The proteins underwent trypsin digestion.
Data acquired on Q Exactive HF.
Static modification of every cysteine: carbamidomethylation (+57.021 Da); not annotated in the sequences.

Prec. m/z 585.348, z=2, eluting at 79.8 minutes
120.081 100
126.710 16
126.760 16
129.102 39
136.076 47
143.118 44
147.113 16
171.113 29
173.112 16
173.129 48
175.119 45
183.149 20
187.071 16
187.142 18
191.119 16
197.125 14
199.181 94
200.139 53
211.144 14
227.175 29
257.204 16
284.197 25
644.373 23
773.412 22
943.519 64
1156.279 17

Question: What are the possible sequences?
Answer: IIGLEGTPLTR
Match probability: 99%

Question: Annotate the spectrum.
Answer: 175.12 = y1; 199.18 = a2; 227.18 = b2; 284.20 = b3; 644.37 = y6; 773.41 = y7; 943.52 = y9

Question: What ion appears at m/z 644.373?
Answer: At m/z 644.373 the ion is y6, which denotes the last 6 residues (GTPLTR), charge 1+.